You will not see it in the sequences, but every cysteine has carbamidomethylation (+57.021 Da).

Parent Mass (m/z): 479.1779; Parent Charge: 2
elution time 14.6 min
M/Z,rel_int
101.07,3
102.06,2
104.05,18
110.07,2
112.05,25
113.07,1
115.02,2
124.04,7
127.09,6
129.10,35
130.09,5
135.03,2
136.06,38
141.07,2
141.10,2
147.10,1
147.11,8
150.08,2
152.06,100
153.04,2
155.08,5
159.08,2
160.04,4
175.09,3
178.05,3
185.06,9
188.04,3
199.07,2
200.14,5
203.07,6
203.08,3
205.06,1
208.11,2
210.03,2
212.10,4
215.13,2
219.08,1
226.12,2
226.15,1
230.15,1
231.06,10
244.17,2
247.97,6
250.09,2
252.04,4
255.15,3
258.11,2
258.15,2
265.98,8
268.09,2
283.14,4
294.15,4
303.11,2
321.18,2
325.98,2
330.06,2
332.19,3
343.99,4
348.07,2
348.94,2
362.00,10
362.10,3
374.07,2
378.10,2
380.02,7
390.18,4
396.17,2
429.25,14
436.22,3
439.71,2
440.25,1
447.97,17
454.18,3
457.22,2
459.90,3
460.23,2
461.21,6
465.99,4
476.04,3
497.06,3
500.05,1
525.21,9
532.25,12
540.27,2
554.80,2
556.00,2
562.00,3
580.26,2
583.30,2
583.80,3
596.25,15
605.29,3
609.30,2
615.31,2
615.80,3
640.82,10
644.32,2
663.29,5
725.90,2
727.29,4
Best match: DDMAACM(ox)K
ID confidence: 0.90
Other contenders: none in contention
Modifications: oxidation on M7
Precursor error: +1.1 ppm
Bond coverage: 6 of 7
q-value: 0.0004
Species: Homo sapiens
Neutral mass: 956.341 Da
Fragment annotation:
| m/z | ion |
|---|---|
| 104.05 | imm(M) |
| 129.10 | y1-H2O |
| 130.09 | y1-NH3 |
| 147.11 | y1 |
| 203.07 | a2 |
| 230.15 | y2-CH4SO |
| 231.06 | b2 |
| 294.15 | y2 |
| 362.10 | b3 |
| 390.18 | y3-CH4SO |
| 454.18 | y3 |
| 461.21 | y4-CH4SO |
| 525.21 | y4 |
| 532.25 | y5-CH4SO |
| 596.25 | y5 |
| 663.29 | y6-CH4SO |
| 727.29 | y6 |

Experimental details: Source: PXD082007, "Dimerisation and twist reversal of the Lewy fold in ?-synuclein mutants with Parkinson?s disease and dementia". Sample source (organism): Homo sapiens. Sample conditions: material: brain; extract: sarkosyl-insoluble fraction; method: label-free LC-MS/MS, Q Exactive Plus. Protein cleavage by trypsin. Precursor fragmentation: HCD.